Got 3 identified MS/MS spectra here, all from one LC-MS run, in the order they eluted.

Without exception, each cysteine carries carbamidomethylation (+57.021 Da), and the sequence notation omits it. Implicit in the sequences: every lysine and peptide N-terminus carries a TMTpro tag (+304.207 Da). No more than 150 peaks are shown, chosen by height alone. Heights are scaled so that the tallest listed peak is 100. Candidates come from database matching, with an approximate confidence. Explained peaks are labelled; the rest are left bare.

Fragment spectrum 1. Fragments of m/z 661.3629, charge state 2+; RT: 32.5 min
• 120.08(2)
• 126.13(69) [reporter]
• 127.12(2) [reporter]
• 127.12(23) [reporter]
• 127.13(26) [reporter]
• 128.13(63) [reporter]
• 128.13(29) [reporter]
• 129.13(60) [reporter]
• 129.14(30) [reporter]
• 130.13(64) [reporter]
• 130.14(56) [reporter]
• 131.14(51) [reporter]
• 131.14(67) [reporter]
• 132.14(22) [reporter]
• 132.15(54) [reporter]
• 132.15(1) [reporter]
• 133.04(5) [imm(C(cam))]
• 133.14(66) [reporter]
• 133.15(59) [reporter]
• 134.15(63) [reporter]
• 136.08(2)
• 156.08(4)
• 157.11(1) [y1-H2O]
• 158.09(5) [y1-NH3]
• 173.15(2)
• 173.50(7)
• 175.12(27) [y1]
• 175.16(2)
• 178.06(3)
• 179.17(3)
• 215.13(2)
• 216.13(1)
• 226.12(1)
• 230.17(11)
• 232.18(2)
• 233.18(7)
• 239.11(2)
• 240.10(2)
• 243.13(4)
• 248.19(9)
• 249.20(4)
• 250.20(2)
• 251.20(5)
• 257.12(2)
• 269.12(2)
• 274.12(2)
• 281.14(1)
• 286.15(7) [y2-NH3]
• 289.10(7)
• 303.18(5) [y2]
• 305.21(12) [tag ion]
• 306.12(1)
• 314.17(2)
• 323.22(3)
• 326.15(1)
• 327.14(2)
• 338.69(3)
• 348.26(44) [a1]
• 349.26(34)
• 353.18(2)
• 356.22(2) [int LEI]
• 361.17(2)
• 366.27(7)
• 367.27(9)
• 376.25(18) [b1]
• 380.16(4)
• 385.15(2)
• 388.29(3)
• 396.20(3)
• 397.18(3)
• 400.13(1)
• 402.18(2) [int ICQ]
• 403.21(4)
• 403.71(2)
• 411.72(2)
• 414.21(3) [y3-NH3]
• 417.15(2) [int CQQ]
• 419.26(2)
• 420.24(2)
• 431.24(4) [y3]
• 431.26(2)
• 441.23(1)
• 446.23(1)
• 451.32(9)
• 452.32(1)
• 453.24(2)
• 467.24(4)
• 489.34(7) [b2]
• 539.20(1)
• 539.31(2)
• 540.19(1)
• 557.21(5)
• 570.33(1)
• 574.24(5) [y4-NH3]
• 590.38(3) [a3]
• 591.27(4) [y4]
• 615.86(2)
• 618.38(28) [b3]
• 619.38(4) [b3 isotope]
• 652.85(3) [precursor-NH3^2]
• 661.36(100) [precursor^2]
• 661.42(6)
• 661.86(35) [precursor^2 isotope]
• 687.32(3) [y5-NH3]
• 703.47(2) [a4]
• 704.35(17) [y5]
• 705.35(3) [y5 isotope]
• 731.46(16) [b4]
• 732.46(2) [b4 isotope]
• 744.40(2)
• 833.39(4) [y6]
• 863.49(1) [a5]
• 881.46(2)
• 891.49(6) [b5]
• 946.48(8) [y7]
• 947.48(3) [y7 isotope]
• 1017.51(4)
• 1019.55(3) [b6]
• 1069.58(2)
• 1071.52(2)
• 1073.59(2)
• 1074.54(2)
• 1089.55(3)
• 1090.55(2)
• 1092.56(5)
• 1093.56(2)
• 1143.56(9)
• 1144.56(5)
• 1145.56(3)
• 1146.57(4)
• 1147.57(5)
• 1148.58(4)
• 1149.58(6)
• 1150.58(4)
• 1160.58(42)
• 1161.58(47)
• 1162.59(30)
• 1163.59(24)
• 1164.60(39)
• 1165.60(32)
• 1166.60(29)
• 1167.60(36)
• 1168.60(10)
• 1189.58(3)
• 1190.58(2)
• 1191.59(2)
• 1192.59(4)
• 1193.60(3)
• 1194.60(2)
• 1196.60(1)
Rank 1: ALEICQQR
Probability correct: 0.99
Modifications: only the fixed ones
Elemental formula: C49[13C]7H97N15[15N]2O17S
Backbone bonds with an ion: 7 of 7
Order not shown by the fragments: none

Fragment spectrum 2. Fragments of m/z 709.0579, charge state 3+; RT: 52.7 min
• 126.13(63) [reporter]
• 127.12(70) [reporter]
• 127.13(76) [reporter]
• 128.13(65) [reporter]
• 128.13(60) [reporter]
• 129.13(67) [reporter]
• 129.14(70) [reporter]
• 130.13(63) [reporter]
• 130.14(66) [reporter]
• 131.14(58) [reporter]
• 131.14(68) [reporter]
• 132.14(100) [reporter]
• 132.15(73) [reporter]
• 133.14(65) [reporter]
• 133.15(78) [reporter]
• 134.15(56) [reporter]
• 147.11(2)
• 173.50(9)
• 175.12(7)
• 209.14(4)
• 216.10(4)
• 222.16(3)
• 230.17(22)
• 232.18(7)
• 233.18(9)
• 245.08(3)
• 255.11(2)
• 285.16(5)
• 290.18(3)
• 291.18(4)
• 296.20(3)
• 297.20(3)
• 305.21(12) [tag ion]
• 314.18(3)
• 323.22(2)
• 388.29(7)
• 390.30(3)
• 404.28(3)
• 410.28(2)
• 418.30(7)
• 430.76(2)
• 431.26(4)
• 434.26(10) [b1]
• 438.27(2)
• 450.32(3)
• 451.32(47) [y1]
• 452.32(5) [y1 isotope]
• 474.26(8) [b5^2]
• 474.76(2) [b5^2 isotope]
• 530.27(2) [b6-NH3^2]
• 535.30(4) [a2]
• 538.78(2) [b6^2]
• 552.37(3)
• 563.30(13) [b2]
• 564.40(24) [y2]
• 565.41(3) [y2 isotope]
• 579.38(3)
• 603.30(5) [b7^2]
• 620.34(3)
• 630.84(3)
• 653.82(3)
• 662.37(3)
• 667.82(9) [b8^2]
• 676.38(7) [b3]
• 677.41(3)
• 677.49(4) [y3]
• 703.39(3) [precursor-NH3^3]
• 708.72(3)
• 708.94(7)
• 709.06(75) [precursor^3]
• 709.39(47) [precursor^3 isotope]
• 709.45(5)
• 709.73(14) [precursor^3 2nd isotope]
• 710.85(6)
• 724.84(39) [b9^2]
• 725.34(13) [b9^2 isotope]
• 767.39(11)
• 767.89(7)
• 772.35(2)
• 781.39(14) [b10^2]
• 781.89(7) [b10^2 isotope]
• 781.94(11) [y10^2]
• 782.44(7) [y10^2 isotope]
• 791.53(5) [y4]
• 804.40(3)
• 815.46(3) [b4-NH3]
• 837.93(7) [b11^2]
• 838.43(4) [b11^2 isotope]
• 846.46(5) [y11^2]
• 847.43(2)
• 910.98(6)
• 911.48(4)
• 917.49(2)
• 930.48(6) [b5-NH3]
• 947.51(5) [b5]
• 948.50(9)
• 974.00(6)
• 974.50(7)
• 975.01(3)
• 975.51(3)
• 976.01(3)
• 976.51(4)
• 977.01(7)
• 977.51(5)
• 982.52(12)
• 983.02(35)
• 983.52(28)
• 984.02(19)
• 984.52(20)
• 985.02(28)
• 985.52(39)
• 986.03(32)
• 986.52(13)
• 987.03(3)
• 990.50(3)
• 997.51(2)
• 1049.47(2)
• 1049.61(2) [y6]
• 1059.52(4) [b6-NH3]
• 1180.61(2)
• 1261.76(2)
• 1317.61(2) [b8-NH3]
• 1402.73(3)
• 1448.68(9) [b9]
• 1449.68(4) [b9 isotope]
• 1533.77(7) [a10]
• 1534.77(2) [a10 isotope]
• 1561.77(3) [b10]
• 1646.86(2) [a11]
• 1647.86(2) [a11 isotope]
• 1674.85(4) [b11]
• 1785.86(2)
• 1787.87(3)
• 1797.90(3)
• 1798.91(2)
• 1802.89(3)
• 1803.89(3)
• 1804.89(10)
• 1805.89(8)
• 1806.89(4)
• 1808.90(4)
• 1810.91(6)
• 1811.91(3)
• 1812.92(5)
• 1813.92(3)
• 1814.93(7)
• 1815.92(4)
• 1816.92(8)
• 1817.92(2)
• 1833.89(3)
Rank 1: EEIRDEEENIIK
Probability correct: 0.99
Modifications: only the fixed ones
Elemental formula: C79[13C]14H155N19[15N]4O32
Backbone bonds with an ion: 10 of 11
Order not shown by the fragments: R4-D5

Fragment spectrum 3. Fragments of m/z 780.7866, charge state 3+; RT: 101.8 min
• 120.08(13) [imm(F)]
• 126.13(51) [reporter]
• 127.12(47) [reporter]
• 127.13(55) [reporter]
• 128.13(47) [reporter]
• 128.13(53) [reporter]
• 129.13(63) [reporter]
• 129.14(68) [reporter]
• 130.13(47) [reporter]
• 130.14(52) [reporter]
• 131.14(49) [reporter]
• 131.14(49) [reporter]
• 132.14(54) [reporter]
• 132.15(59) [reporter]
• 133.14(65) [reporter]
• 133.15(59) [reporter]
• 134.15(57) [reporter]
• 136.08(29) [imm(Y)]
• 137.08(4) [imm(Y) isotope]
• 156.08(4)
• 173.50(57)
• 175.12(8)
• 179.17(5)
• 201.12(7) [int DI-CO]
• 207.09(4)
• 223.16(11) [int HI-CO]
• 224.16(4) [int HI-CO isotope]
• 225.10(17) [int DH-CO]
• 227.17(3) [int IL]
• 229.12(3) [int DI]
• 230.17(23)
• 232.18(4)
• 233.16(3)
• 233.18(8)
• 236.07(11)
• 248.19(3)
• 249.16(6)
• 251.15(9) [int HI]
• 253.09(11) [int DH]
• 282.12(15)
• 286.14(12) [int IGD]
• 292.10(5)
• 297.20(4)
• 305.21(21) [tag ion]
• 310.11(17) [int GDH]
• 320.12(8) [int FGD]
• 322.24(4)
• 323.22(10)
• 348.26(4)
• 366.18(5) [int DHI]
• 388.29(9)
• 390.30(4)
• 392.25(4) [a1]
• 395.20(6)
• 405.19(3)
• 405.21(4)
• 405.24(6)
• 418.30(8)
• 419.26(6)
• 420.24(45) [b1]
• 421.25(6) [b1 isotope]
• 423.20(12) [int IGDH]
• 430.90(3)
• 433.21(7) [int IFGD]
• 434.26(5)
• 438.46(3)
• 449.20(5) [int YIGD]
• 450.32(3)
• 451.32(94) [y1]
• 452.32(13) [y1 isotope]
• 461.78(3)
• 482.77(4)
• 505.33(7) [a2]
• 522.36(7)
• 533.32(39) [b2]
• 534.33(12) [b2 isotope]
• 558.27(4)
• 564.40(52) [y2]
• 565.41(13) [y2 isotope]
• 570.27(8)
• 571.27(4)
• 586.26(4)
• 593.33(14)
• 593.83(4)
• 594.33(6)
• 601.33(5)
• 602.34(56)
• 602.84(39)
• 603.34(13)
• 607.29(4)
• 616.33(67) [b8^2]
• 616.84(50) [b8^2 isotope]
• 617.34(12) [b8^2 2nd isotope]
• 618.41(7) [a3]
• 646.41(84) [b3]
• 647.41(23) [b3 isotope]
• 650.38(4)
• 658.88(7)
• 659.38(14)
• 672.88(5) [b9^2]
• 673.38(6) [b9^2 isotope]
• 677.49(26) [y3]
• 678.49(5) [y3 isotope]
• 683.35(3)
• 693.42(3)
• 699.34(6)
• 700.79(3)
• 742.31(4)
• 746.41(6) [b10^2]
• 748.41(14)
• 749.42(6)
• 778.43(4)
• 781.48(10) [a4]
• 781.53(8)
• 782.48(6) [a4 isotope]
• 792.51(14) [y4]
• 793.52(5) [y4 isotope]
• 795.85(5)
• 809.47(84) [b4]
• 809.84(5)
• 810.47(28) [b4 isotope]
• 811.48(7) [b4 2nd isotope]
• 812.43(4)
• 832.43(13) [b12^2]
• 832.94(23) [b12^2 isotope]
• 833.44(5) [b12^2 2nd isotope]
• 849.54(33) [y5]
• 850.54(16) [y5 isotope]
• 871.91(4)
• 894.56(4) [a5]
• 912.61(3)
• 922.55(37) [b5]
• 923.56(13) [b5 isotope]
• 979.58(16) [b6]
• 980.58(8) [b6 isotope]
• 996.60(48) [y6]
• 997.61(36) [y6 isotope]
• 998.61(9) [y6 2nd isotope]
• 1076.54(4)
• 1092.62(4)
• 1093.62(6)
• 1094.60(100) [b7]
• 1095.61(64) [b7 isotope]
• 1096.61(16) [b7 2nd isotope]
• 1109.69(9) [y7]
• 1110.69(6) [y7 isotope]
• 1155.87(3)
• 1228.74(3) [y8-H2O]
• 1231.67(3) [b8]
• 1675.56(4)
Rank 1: DILYIGDHIFGDILK
Probability correct: 0.99
Modifications: only the fixed ones
Elemental formula: C98[13C]14H176N20[15N]4O29
Backbone bonds with an ion: 14 of 14
Order not shown by the fragments: none

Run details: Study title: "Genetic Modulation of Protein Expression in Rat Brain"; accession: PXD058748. The sample derives from Rattus norvegicus. Sample details: material: whole brain. The digestion used trypsin. Instrument = Orbitrap Fusion; fragmentation = HCD.